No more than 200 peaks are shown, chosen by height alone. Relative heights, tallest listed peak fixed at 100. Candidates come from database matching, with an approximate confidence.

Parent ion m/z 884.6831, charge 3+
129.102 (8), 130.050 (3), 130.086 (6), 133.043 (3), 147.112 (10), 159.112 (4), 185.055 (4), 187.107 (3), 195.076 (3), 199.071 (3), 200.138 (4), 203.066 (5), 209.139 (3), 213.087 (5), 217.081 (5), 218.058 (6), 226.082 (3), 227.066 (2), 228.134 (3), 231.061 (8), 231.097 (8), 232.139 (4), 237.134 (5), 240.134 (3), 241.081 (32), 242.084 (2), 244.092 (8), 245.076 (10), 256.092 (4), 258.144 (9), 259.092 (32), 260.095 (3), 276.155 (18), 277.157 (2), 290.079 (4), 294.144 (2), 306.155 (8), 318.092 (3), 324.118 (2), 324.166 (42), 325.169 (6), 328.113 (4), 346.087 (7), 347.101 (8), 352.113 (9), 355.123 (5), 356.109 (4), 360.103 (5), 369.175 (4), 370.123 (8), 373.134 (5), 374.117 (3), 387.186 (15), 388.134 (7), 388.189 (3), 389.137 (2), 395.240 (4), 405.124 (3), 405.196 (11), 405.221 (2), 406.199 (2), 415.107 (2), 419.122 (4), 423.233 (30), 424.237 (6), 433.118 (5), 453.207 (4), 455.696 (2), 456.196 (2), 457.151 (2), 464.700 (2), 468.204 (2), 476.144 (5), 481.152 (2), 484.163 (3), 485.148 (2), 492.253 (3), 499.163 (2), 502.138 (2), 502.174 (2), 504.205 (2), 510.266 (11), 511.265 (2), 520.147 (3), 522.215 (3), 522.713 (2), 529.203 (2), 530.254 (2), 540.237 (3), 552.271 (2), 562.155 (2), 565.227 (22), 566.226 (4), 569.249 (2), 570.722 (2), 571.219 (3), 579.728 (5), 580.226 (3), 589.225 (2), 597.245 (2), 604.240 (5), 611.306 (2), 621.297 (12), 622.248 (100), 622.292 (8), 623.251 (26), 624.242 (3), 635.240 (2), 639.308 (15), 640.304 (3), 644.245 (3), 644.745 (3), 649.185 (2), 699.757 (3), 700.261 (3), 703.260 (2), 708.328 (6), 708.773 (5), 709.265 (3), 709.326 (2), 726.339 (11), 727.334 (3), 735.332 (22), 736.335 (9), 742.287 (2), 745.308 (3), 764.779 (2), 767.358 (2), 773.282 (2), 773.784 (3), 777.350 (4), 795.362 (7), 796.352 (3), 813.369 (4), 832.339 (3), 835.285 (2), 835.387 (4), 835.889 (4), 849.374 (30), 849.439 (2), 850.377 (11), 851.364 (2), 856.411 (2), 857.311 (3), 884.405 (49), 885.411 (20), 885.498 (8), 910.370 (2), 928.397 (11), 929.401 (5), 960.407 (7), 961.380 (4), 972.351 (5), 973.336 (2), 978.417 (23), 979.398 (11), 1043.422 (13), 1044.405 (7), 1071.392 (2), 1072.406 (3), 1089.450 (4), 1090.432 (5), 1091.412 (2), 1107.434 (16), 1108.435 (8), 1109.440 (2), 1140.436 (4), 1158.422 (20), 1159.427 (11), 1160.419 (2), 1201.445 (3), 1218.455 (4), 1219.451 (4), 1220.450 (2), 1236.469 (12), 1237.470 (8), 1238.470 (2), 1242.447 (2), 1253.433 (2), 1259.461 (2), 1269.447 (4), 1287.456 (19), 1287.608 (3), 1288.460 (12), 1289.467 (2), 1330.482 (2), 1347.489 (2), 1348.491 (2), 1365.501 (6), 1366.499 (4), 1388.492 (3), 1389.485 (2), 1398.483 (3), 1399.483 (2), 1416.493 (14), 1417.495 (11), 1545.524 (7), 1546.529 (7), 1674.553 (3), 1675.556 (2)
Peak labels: 622.248: y5, 324.166: b3, 241.081: EE-H2O internal, 259.092: EE internal, 423.233: b4, 849.374: y7, 623.251: y5 M+1, 978.417: y8, 735.332: y6, 565.227: y4, 276.155: y2, 387.186: y3-H2O, 639.308: b6, 1043.422: b10, 621.297: b6-H2O, 726.339: b7, 850.377: y7 M+1, 928.397: b9, 405.196: y3, 510.266: b5, 147.112: y1, 245.076: DE internal, 736.335: y6 M+1, 258.144: y2-H2O, 370.123: EEE-H2O internal, 231.061: DD internal, 231.097: EE-CO internal, 244.092: EN internal, 129.102: y1-H2O, 347.101: GC[Carbamidomethyl]E internal, 306.155: b3-H2O, 1044.405: b19++, 960.407: y8-H2O, 346.087: DDD internal, 795.362: b8-H2O, 388.134: EEE internal, 130.086: y1-NH3, 218.058: GC[Carbamidomethyl] internal, 424.237: b4 M+1, 708.328: b7-H2O, 325.169: b3 M+1, 433.118: SDDD internal, 355.123: EEN-H2O internal, 217.081: SE internal, 579.728: b11++, 237.134: VH internal, 476.144: GC[Carbamidomethyl]EE internal, 203.066: SD internal, 1090.432: y9-NH3, 360.103: DDE internal, 373.134: EEN internal, 604.240: y5-H2O, 708.773: b13++, 929.401: b9 M+1, 419.122: C[Carbamidomethyl]EE internal, 453.207: HVSE internal, 395.240: a4, 200.138: NI-CO internal, 1089.450: y9-H2O, 813.369: b8, 356.109: DEE-H2O internal, 159.112: a2, 185.055: SD-H2O internal, 1140.436: b11-H2O, 290.079: C[Carbamidomethyl]E internal, 566.226: y4 M+1, 580.226: b11++ M+1, 228.134: NI internal, 199.071: SE-H2O internal, 522.215: b10++, 226.082: EN-H2O internal, 644.245: b12++, 388.189: y3-H2O M+1, 492.253: b5-H2O, 374.117: DEE internal, 405.124: SSDD internal, 260.095: EE internal M+1, 209.139: VH-CO internal, 644.745: b12++ M+1, 187.107: b2, 318.092: SDD internal, 133.043: Imm-C(cam), 227.066: DE-H2O internal, 464.700: b9++, 406.199: y3 M+1, 635.240: b12-H2O++, 242.084: EE-H2O internal M+1, 511.265: b5 M+1, 570.722: b11-H2O++, 522.713: b10++ M+1, 455.696: b9-H2O++, 389.137: EEE internal M+1, 277.157: y2 M+1, 709.326: b7-H2O M+1, 405.221: b4-H2O, 456.196: b9-H2O++ M+1, 502.174: EEEN internal
Likeliest peptide: SVHVSESSDDDEEEEENIGC[Carbamidomethyl]EEK, 99%
PTMs: carbamidomethylation on C20
Calculated mass: 2651.0301 Da
Precursor error: -1.0 ppm
Bonds covered: 20 of 22
Organism: Homo sapiens
Measured neutral mass: 2651.027 Da
Order not shown by the fragments: S1-V2

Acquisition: Material from Homo sapiens was analysed. Recorded for this sample: clinical group: histologically normal; time: fetal; material: liver; extract: basic reversed-phase peptide fractionation; method: basic reversed-phase fractionation, LTQ Orbitrap Elite; fraction: 20. These are HCD spectra.